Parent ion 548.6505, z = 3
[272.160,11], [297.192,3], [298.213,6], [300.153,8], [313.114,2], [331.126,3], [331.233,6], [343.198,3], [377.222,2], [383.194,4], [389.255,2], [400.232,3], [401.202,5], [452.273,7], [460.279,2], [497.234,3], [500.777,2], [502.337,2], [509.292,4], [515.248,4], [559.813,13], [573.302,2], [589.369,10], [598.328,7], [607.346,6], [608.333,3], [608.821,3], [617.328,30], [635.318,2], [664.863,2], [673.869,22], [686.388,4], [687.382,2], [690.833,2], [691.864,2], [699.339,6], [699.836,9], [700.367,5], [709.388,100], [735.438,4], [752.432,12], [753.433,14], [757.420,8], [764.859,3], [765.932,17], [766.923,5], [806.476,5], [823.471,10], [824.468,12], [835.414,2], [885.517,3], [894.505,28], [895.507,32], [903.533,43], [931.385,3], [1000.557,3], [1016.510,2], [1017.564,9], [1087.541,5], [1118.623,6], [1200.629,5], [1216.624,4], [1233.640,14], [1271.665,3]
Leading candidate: IIAIDTNPAKFELAK
Match probability: 0.99
Mods: none
Elemental formula: C76H126N18O22
Theoretical neutral mass: 1642.9294 Da
Mass error: +0.2 ppm
Intensity explained: 62%
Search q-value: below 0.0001
Source protein: S-(hydroxymethyl)glutathione dehydrogenase (MXAN_7094, Q1CWL6)
Residues: 214-228
Protein's organism: Myxococcus xanthus
Neutral mass: 1642.930 Da
Order not fixed by the main ion series: L13-K15
Peak identities:
| m/z | ion |
|---|---|
| 709.39 | y13++ |
| 903.53 | y8 |
| 617.33 | y11++ |
| 673.87 | y12++ |
| 765.93 | y14++ |
| 1233.64 | y11 |
| 559.81 | y10++ |
| 1017.56 | y9 |
| 300.15 | int. AID |
| 757.42 | y14-NH3++ |
| 452.27 | y8++ |
| 607.35 | y5 |
| 331.23 | y3 |
| 298.21 | b3 |
| 1118.62 | y10 |
| 401.20 | int. AIDT |
| 806.48 | y7 |
| 686.39 | int. PAKFEL |
| 509.29 | y9++ |
| 1216.62 | y11-NH3 |
| 735.44 | y6 |
| 331.13 | int. DTN |
| 608.33 | y11-H2O++ |
| 608.82 | y11-NH3++ |
| 297.19 | int. PAK |
| 885.52 | y8-H2O |
| 1000.56 | y9-NH3 |
| 313.11 | int. DTN-H2O |
| 460.28 | y4 |
| 664.86 | y12-H2O++ |
| 573.30 | int. PAKFE |
| 500.78 | y9-NH3++ |
Likely also present: SIAAYSLLTR/2 at m/z 547.81, with b3 272.16, b4 343.20, y4 502.34, y5 589.37, y6 752.43, y7 823.47, y8 894.51

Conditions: Sample: Myxococcus xanthus DK 1622. Sample conditions: strain: DK1622 background; material: cells. Protease for the digest: trypsin. Measured on Orbitrap Exploris 480 (HCD).